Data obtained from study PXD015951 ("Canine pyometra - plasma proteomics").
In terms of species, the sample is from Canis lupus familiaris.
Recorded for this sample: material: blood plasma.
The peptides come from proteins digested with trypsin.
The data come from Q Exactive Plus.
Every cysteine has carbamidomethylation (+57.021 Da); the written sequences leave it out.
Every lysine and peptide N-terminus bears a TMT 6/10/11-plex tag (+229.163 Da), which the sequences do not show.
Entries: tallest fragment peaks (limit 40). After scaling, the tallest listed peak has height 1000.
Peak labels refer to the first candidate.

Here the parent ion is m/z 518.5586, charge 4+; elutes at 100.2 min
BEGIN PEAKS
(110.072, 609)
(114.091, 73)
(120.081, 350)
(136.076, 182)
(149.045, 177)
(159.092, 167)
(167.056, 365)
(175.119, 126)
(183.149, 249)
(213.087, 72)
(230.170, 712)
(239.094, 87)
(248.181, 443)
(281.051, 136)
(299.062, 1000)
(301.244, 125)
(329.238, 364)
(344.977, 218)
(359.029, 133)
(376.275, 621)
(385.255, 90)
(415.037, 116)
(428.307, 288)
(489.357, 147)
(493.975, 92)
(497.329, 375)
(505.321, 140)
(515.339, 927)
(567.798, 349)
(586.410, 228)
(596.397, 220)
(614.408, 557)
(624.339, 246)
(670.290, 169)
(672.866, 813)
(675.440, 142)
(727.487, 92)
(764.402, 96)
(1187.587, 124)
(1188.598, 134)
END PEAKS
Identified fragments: 376.275: y_1; 489.357: y_2; 675.440: y_3; 567.798: y_7++; 624.339: y_8++; 672.866: y_9++; 329.238: b_1; 428.307: b_2; 515.339: b_3; 614.408: b_4; 727.487: b_5; 497.329: b_3-H2O; 596.397: b_4-H2O; 301.244: a_1; 586.410: a_4; 670.290: internal PIGHQD[Cation:Na]; 110.072: immonium H; 159.092: immonium W; 230.170: tag ion
Call: VVSVLPIGHQDWLK + a sodium ion in place of a proton (+21.982 Da) (site open), 90%